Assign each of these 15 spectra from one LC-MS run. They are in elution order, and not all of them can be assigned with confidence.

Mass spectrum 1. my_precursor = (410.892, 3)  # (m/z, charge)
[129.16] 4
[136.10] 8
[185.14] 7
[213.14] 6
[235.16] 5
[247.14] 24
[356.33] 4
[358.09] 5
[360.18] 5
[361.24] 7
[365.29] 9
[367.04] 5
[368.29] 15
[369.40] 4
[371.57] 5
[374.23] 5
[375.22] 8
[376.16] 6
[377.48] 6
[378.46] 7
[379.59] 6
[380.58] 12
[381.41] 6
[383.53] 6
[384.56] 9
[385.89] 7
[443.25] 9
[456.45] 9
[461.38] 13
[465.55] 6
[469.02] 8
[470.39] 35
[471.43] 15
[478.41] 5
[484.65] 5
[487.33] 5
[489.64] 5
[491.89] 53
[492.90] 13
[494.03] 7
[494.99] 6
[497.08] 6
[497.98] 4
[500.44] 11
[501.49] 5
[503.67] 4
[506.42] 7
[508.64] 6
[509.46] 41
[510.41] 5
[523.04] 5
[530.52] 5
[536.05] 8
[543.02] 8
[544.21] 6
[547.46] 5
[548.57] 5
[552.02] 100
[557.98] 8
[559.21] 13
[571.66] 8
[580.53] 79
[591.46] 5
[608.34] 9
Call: AGYNRPTPVQK, probability 75%; or none of these, probability 25%
Explained peaks:
552.02 y9²⁺
580.53 y10²⁺
470.39 y8²⁺
368.29 y9³⁺
461.38 y8-H2O²⁺
380.58 b7²⁺
543.02 b10²⁺ or y9-H2O²⁺
136.10 imm(Y)
374.23 y3

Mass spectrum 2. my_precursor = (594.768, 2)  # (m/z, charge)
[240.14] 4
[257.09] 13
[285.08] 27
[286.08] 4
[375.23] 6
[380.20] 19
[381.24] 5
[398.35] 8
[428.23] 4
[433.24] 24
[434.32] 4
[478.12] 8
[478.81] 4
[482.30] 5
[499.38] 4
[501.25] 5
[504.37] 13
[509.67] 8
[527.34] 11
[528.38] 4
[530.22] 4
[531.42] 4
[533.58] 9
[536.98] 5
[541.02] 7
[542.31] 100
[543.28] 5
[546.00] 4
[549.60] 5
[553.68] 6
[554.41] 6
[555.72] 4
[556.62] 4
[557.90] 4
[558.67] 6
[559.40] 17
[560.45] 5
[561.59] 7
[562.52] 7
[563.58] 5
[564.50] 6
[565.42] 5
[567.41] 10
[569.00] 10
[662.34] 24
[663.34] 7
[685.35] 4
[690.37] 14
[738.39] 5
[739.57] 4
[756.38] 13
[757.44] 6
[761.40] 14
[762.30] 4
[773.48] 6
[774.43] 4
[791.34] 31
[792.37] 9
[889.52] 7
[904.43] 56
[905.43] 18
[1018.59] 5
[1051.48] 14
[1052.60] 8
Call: HFIEGGDSGNR, probability 70%; or none of these, probability 30%
Explained peaks:
904.43 y9
791.34 y8
285.08 b2
433.24 y4
662.34 y7
380.20 b3-H2O
905.43 y9 13C
1051.48 y10
756.38 b7
257.09 a2
527.34 b4
792.37 y8 13C
398.35 b3
1052.60 y10 13C
663.34 y7 13C
757.44 b7 13C
738.39 b7-H2O
530.22 y5-H2O
434.32 y4 13C
528.38 b4 13C
499.38 a4

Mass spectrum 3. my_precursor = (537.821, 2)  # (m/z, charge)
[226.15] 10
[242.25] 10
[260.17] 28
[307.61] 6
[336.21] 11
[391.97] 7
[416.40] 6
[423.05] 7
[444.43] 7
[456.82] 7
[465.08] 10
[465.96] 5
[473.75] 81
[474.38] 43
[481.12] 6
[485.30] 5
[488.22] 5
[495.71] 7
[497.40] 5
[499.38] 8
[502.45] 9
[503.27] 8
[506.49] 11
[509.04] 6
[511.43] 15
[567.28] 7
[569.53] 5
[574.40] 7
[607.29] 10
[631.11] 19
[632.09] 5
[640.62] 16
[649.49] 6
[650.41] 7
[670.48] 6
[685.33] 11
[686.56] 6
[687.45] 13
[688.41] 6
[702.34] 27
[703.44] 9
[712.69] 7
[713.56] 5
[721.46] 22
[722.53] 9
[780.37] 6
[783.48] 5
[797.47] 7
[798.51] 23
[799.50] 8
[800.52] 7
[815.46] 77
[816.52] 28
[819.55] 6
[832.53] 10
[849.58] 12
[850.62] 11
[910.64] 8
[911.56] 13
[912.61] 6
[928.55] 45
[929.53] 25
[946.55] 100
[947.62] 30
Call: KMIKEGQLK, probability 95%
Explained peaks:
946.55 y8
473.75 y8²⁺
815.46 y7 or b7
928.55 b8
947.62 y8 13C
260.17 b2 or y2
702.34 y6
798.51 y7-NH3 or b7-NH3
911.56 b8-NH3
687.45 b6
703.44 y6 13C
574.40 y5
912.61 b8-NH3 13C
688.41 b6 13C

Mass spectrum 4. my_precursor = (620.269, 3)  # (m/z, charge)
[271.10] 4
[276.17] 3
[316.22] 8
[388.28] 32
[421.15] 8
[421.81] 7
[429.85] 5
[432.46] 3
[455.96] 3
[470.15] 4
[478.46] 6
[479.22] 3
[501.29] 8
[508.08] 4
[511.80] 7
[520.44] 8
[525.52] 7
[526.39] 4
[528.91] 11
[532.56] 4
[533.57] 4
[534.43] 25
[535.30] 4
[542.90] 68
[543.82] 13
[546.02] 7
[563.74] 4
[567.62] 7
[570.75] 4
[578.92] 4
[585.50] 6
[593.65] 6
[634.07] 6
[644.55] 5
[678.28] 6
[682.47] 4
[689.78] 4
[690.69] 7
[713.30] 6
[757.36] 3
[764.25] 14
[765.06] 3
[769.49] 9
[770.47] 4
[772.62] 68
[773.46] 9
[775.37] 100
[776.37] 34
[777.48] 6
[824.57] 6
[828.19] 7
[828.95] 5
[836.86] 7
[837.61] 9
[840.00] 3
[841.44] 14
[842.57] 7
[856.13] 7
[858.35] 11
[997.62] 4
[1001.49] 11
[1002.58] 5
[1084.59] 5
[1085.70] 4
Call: WEYNHQPEPGSEEEK, probability 98%
Explained peaks:
775.37 y7
542.90 b8²⁺
772.62 y13²⁺
776.37 y7 13C
388.28 y7²⁺
841.44 b6-NH3
858.35 b6
1001.49 y9
316.22 b2
501.29 y9²⁺
842.57 b6-NH3 13C
836.86 y14²⁺
713.30 b5-NH3
678.28 y6
1002.58 y9 13C
1084.59 b8
1085.70 b8 13C
276.17 y2
757.36 y7-H2O

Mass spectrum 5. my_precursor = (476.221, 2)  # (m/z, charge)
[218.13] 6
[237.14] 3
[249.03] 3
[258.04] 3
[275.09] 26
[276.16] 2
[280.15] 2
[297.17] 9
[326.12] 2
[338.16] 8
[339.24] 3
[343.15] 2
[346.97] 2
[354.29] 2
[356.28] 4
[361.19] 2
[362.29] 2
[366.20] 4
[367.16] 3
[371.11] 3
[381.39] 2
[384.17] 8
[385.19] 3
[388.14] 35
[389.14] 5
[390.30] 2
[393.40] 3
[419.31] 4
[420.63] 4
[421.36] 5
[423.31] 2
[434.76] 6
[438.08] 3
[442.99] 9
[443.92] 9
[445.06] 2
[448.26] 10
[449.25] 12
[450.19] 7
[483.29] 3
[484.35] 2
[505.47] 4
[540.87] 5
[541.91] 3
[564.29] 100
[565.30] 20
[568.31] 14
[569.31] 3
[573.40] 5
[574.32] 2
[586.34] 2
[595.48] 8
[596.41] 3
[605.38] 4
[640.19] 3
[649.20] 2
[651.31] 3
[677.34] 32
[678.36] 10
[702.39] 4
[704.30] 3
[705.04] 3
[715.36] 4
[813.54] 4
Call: NC(+57.02)IPEYR, probability 70%; or none of these, probability 30%
Explained peaks:
564.29 y4
388.14 b3
677.34 y5
275.09 b2
565.30 y4 13C
449.25 y3-H2O
678.36 y5 13C
338.16 y2
389.14 b3 13C
258.04 b2-NH3
371.11 b3-NH3

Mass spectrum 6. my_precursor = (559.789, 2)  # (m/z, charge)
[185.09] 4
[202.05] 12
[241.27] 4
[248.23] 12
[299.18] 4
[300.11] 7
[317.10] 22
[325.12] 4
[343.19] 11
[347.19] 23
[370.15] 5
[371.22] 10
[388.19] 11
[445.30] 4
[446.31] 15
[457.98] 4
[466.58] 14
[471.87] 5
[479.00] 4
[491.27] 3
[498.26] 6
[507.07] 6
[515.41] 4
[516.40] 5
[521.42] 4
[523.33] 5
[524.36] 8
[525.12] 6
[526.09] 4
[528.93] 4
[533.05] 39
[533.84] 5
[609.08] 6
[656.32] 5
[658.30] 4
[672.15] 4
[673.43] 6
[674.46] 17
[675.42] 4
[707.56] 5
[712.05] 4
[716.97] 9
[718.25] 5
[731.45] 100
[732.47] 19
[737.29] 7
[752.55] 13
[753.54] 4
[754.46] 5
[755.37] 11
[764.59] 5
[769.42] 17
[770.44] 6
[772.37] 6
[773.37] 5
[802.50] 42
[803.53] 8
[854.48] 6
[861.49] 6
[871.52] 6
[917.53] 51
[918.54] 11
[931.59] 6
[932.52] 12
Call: unknown

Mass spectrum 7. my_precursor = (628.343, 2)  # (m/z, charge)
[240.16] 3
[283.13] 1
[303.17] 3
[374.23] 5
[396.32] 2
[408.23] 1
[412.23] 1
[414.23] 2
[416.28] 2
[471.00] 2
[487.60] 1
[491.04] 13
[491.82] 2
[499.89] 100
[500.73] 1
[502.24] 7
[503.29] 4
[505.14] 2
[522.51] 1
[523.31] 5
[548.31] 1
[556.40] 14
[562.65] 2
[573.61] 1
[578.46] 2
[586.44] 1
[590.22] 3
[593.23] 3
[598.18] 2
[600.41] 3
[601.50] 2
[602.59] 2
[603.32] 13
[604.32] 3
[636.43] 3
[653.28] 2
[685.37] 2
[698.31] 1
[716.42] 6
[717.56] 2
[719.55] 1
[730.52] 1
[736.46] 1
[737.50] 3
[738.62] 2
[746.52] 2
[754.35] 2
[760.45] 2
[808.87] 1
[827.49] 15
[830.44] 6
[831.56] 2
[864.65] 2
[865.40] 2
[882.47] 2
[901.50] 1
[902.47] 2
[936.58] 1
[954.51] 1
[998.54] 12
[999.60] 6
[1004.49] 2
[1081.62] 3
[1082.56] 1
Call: GSLPANLTQAQR, probability 99%
Explained peaks:
499.89 y9²⁺
556.40 y10²⁺
603.32 y5
491.04 y9-H2O²⁺
998.54 y9
502.24 y4
999.60 y9 13C
716.42 y6
830.44 y7
374.23 y3
523.31 b6-NH3
636.43 b7-NH3
737.50 b8-NH3
604.32 y5 13C
240.16 b3-H2O
303.17 y2
1081.62 b11
882.47 b9
717.56 y6 13C
831.56 y7 13C
653.28 b7
754.35 b8
738.62 b8-NH3 13C
1082.56 b11 13C

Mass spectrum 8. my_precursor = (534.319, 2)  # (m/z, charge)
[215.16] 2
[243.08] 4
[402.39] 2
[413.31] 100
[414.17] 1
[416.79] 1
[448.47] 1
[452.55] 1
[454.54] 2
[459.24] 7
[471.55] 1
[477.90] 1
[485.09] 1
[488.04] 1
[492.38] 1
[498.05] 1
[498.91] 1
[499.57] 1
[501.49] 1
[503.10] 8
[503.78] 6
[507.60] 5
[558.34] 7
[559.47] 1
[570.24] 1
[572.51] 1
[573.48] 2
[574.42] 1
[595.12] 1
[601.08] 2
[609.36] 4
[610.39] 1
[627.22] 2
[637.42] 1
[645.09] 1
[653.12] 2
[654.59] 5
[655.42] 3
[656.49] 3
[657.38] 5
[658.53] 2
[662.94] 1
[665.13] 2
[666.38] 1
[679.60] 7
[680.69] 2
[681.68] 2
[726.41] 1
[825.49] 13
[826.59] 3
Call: LEPAVVGQVR, probability 90%
Explained peaks:
413.31 y8²⁺
825.49 y8
558.34 y5
459.24 y4
657.38 y6
243.08 b2
609.36 b6
826.59 y8 13C
402.39 y3
658.53 y6 13C
559.47 y5 13C
610.39 b6 13C

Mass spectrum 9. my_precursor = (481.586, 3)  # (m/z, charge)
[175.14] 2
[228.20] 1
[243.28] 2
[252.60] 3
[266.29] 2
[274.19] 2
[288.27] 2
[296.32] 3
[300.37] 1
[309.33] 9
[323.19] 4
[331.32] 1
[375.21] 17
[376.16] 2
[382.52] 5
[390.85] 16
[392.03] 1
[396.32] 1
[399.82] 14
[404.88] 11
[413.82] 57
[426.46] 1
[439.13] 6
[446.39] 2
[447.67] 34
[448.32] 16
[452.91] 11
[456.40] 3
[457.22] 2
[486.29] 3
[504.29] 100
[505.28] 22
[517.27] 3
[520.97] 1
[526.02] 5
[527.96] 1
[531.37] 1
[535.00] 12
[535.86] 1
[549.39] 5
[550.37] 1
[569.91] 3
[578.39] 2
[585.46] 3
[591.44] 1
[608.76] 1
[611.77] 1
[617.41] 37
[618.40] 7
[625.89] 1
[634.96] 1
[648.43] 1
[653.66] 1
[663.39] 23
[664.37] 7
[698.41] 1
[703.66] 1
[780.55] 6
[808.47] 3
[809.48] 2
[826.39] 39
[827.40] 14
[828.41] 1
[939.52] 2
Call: YLDFSSIITEVR, probability 80%; or none of these, probability 20%
Explained peaks:
504.29 y4
413.82 b7²⁺
826.39 b7
617.41 y5
505.28 y4 13C
375.21 b3-NH3
827.40 b7 13C
452.91 y8²⁺
404.88 b7-H2O²⁺
309.33 y5²⁺
618.40 y5 13C
585.46 b10²⁺
808.47 b7-H2O
517.27 y9-H2O²⁺
486.29 y4-H2O
252.60 y4²⁺
376.16 b3-NH3 13C
809.48 b7-H2O 13C

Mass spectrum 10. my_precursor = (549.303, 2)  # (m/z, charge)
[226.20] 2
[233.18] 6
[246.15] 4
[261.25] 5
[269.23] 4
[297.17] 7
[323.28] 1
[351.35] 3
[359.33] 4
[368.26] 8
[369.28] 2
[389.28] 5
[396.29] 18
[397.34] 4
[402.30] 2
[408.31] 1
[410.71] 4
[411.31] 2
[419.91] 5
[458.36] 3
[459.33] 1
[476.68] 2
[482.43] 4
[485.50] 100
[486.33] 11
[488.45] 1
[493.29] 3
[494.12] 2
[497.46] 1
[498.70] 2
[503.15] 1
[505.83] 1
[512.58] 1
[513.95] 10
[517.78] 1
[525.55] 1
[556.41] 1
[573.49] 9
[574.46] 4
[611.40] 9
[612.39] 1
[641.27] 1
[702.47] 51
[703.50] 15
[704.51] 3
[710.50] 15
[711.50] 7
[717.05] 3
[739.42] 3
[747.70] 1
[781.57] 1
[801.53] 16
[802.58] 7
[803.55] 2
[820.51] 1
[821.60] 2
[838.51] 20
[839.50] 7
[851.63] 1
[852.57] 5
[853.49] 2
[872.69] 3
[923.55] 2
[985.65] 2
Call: no confident match

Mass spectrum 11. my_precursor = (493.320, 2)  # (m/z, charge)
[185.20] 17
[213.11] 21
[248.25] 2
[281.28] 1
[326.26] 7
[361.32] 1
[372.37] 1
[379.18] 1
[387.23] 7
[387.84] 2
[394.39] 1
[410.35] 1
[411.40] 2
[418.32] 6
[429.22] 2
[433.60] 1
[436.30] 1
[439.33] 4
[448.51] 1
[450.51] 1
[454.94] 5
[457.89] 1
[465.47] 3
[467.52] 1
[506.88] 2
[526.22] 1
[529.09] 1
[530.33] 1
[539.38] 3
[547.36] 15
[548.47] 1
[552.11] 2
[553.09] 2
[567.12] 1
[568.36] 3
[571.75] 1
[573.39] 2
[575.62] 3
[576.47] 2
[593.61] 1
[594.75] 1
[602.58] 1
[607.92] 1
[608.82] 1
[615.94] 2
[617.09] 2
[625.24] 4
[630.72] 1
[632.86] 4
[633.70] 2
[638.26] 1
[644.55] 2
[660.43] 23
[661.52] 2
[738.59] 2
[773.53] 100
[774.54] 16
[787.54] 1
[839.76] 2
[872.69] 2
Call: LVINGKTLK, probability 40%; or none of these, probability 60%
Explained peaks:
773.53 y7
660.43 y6
213.11 b2
185.20 a2
774.54 y7 13C
387.23 y7²⁺
326.26 b3
872.69 y8
661.52 y6 13C

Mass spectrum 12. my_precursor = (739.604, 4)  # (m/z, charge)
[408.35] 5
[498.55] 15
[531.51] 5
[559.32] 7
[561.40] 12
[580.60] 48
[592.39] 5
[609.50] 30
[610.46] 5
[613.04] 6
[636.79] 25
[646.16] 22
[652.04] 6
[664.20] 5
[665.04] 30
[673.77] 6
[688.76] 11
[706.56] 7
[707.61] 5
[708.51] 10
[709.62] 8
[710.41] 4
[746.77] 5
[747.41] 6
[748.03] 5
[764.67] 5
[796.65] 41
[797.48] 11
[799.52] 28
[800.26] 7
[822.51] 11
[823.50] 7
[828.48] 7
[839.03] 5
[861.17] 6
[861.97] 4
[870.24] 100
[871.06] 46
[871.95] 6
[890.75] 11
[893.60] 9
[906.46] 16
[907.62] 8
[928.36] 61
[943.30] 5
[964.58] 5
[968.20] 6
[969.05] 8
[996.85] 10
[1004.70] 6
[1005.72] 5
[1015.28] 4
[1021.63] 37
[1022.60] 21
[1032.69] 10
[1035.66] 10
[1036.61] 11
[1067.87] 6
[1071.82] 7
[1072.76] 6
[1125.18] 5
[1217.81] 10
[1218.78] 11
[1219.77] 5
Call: HADNKIDFQEFM(+15.99)VM(+15.99)PVGAANFSEGLR, probability 98%
Explained peaks:
870.24 b14²⁺
580.60 b14³⁺
796.65 b13²⁺
1021.63 y10
665.04 b17³⁺
609.50 y12²⁺
799.52 b21³⁺
1022.60 y10 13C
561.40 y5
688.76 b18³⁺
822.51 y7
996.85 b17²⁺
1217.81 y12
708.51 y6
893.60 y8
823.50 y7 13C
1067.87 b19²⁺
968.20 b16²⁺
964.58 y9

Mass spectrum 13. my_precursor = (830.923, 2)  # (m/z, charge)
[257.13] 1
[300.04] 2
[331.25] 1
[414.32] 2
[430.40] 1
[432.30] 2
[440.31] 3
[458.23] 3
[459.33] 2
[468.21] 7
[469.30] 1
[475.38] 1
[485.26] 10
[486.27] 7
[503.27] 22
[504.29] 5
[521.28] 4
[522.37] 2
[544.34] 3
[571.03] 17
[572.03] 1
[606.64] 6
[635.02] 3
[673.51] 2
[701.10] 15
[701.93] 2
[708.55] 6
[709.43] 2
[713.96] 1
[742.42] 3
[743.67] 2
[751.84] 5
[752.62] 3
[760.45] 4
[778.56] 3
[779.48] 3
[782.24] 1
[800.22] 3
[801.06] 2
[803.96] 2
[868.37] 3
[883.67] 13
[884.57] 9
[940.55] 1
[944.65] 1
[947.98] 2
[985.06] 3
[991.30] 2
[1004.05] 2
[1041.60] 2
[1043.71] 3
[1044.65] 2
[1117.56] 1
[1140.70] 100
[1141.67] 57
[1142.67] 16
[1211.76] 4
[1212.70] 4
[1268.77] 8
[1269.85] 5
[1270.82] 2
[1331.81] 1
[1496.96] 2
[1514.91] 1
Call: GTSFGAPC(+57.02)PLENVLAK, probability 99%
Explained peaks:
1140.70 y10
1141.67 y10 13C
503.27 b6-H2O
571.03 y10²⁺
883.67 y8
884.57 y8 13C
1268.77 y12
708.55 y13²⁺
606.64 y11²⁺
1269.85 y12 13C
1211.76 y11
760.45 b8-H2O
1212.70 y11 13C
521.28 b6
778.56 b8
635.02 y12²⁺
1043.71 y9
544.34 y5
673.51 y6
1044.65 y9 13C
432.30 b5-H2O
1117.56 b11
430.40 y4

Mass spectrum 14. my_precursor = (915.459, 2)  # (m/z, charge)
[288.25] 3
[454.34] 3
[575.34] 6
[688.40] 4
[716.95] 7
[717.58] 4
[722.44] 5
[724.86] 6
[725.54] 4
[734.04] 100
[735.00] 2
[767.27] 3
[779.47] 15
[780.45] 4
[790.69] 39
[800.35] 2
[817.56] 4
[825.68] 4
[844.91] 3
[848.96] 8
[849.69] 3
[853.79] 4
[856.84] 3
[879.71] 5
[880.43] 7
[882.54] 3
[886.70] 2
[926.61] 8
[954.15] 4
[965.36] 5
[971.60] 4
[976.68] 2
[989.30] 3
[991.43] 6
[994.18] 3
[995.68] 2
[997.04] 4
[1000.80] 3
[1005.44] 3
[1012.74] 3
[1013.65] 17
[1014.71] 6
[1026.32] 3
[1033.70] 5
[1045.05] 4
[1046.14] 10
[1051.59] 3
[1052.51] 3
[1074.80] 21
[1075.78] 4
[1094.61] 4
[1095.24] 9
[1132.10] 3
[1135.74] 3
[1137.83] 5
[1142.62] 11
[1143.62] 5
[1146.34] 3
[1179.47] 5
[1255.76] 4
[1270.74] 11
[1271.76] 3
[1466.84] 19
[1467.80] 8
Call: unassigned

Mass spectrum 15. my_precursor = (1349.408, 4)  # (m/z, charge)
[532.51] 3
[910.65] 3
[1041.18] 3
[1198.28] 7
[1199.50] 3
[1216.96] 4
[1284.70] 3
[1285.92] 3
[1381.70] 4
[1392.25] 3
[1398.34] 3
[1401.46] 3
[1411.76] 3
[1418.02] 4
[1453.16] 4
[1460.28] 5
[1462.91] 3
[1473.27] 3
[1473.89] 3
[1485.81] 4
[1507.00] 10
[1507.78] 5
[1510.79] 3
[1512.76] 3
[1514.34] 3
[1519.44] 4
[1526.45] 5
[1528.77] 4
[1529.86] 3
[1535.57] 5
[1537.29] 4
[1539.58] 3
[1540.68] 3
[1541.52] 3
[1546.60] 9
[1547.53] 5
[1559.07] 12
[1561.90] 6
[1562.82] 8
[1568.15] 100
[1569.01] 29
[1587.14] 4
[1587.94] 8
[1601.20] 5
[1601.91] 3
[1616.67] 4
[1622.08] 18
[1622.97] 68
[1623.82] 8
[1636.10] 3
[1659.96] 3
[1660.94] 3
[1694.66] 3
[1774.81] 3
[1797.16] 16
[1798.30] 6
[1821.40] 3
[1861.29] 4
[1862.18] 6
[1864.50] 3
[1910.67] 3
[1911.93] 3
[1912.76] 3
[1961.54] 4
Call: no reliable match

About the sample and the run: The biological source of the sample is Euglena gracilis. Peptides were produced with trypsin as the protease. The measurements used LTQ Orbitrap Velos as the mass spectrometer and CID for fragmentation. MS2 resolution: low (0.5 m/z tolerance).